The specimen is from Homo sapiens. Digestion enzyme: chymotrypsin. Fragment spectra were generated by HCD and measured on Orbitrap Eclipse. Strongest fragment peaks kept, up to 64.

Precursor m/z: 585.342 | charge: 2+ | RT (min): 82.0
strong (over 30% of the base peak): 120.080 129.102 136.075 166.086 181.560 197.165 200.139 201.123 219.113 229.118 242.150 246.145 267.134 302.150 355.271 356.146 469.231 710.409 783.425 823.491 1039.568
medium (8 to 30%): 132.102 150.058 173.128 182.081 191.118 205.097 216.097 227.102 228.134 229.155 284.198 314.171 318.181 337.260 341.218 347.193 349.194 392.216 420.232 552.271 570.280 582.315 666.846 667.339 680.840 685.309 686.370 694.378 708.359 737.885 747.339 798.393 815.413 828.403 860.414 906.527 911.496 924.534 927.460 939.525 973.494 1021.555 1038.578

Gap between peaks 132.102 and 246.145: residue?
The observed gap, 114.043, agrees with the residue mass of asparagine (N), 114.043.

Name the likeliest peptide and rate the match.
KILPEEITNL
Confidence: confident

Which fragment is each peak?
{"710.409": "b6", "355.271": "b3", "469.231": "LPEE internal", "356.146": "PEE internal", "823.491": "b7", "229.118": "y2-NH3", "246.145": "y2", "924.534": "b8", "1038.578": "b9", "132.102": "y1", "815.413": "y7", "228.134": "y2-H2O", "337.260": "b3-H2O", "906.527": "b8-H2O", "798.393": "y7-NH3", "347.193": "y3", "1021.555": "b9-NH3"}

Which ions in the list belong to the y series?
y1, y2, y3 and y7.

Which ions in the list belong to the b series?
b3, b6, b7, b8 and b9.

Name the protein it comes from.
Leucine-rich repeat-containing protein 40 (LRRC40, Q9H9A6), residues 141 to 150.

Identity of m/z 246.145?
What appears at m/z 246.145 is y2, namely the last 2 residues (NL), charge 1+.